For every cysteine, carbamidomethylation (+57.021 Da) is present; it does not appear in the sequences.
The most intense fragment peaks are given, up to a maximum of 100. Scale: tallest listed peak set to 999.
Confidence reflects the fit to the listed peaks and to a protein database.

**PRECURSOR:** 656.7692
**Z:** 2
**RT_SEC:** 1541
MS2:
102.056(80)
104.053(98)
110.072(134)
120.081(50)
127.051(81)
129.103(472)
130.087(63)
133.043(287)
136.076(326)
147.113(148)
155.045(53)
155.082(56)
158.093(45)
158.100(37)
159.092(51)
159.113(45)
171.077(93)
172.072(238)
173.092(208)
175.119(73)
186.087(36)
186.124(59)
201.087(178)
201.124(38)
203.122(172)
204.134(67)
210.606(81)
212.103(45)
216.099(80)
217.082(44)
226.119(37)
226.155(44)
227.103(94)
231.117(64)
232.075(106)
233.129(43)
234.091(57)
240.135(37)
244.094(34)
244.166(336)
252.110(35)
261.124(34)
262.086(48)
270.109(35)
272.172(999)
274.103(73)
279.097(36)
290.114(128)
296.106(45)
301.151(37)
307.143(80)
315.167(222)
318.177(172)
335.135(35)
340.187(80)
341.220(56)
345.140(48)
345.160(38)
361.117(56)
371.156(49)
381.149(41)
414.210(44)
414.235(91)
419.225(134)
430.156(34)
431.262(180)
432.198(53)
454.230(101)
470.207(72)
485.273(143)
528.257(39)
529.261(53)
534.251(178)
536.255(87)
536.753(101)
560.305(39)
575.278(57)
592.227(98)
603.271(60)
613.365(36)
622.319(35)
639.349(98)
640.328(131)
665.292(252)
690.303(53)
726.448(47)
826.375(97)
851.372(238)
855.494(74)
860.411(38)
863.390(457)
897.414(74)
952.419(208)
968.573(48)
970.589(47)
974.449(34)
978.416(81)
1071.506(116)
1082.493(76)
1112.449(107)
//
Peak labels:
ion	m/z
imm. E	102.056
imm. M	104.053
y1-H2O	129.103
y1-NH3	130.087
imm. C(cam)	133.043
y1	147.113
imm. W	159.092
a2	173.092
b2	201.087
b3	361.117
y4	419.225
y5	534.251
y6	665.292
y7	851.372
y8	952.419
y9	1112.449
Potential peptides:
  AECTWMDGNTK	0.99
Modified residues: only the fixed ones
Elemental formula: C53H81N15O20S2
Calculated mass: 1311.5224 Da
Share of listed intensity explained: 26%
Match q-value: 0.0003
From protein: Neprilysin-like (LOC116290885, A0A6P8HBR9)
Protein positions: 474-484
Termini: one end was not made by the enzyme
Order taken from the database: A1-E2, G8-T10

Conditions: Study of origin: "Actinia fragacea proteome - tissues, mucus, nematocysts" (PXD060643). organism=Actinia fragacea. The sample: extract: SDT buffer protein extract, trypsin digest. Digestion of the proteins employed trypsin. Mass spectrometer Q Exactive HF, fragmentation HCD.